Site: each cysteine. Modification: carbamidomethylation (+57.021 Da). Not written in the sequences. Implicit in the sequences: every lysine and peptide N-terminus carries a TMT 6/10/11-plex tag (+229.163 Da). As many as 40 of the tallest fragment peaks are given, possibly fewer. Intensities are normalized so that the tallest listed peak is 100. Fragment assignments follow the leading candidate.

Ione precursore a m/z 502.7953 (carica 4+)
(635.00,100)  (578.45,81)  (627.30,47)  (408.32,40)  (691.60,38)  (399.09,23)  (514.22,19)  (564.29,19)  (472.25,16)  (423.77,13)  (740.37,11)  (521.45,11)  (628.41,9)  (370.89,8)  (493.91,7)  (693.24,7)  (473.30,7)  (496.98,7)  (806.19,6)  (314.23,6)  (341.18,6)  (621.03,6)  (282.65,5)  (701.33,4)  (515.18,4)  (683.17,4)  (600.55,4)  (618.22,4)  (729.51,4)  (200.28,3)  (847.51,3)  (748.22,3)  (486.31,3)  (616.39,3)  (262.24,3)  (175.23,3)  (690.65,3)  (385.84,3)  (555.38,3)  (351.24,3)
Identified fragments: 175.23 y1, 262.24 y2, 399.09 y3, 200.28 y3^2+, 514.22 y4, 627.30 y5, 314.23 y5^2+, 740.37 y6, 370.89 y6^2+, 408.32 b3^2+, 521.45 b5^2+, 578.45 b6^2+, 635.00 b7^2+, 691.60 b8^2+, 748.22 b9^2+, 515.18 y4 iso1, 628.41 y5 iso1
Shortlist:
#1 DLKPENLLLDHSR (prob. 99%)
PTMs: only the fixed ones
Monoisotopic mass: 2007.1519 Da
Precursor error: +0.1 ppm
Intensity explained: 75%
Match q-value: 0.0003
Order not fixed by the main ion series: D1-K3, P4-E5

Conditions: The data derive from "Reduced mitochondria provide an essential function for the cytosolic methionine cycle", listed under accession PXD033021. Organism: Paratrimastix pyriformis. Sample conditions: material: cells; tmt channels: differential centrifugation subcellular fractions (LOPIT). The digesting enzyme was trypsin. Instrument and fragmentation method: Orbitrap Fusion, CID. The fragment scans are low resolution (about ±0.5 m/z).